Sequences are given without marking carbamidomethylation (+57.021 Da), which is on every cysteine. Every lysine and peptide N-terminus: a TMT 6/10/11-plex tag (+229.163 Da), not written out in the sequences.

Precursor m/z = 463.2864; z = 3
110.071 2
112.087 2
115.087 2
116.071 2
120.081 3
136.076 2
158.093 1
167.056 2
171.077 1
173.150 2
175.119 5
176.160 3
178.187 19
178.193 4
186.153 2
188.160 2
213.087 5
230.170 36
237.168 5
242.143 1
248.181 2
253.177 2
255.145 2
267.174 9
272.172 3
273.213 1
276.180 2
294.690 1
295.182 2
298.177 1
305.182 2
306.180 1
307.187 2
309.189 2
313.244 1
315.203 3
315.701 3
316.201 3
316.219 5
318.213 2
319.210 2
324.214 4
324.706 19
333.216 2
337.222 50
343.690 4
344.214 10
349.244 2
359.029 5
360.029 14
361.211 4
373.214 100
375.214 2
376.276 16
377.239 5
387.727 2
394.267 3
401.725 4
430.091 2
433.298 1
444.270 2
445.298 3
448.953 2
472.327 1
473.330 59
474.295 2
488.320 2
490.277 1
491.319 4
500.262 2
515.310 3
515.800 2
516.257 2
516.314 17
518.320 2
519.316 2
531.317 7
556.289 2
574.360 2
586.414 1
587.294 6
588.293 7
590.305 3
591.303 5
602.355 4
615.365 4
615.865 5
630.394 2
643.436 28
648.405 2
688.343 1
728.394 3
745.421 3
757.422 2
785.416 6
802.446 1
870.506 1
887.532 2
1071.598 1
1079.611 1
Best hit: FRPDGLPK
How sure: high
PTMs: only the fixed ones
Error: -1.1 ppm
Residues whose order the peaks leave open: none
Annotation: 112.087 -> immonium R-NH3 | 120.081 -> immonium F | 213.087 -> internal PD | 230.170 -> whole tag | 237.168 -> y2++ | 267.174 -> b2++ | 307.187 -> b3-NH3++ | 315.701 -> b3++ | 349.244 -> a1+ | 373.214 -> b4++ | 376.276 -> y1+ | 377.239 -> b1+ | 401.725 -> b5++ | 473.330 -> y2+ | 516.314 -> b2-NH3+ | 586.414 -> y3+ | 630.394 -> b3+ | 643.436 -> y4+ | 728.394 -> b4-NH3+ | 745.421 -> b4+ | 785.416 -> b5-NH3+ | 802.446 -> b5+

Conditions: The specimen is from Homo sapiens. The digest was prepared with trypsin. The spectra come from Q Exactive, and fragmentation was by HCD.